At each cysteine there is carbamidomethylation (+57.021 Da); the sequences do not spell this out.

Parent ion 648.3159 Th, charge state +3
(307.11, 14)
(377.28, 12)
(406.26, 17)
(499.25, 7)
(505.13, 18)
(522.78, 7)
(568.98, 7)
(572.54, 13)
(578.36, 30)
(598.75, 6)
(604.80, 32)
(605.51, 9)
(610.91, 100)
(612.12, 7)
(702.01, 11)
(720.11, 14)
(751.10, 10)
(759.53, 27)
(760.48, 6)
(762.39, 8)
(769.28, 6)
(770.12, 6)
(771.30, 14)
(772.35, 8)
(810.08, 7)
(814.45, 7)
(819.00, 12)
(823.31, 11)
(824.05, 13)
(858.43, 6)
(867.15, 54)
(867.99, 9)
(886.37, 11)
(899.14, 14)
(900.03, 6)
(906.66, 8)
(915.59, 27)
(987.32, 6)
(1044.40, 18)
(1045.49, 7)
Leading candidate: LPSKDVMQGTDEHVVCK
Conf.: 0.99
Modifications: only the fixed ones | Backbone bonds with an ion: 12 of 16 | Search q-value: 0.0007 | Protein: Immunoglobulin heavy constant mu (IGHM, P01871) | Location: 73-89 | Taxon: Homo sapiens | Precursor neutral mass: 1941.926 Da
Ions assigned: 610.91 y16+++, 867.15 y15++, 604.80 y16-H2O+++, 915.59 y16++, 759.53 y13++, 1044.40 y9+, 505.13 y4+, 406.26 y3+, 899.14 b16++, 771.30 y6+ or b7+, 307.11 y2+, 720.11 b13++, 819.00 b15++, 886.37 y7+, 823.31 y14++, 702.01 y12++, 814.45 y14-H2O++, 522.78 y9++, 1045.49 y9+ iso1, 769.28 b14++, 987.32 y8+

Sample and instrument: The origin of the sample is Homo sapiens. Sample details: material: plasma; extract: pull-down eluate, SDS-PAGE gel band, trypsin and chymotrypsin in-gel digest; fraction: gel spot 63. The peptides result from digestion with trypsin. Data were collected with CID fragmentation on LTQ Orbitrap. Expect fragment mass errors of up to 0.5 m/z.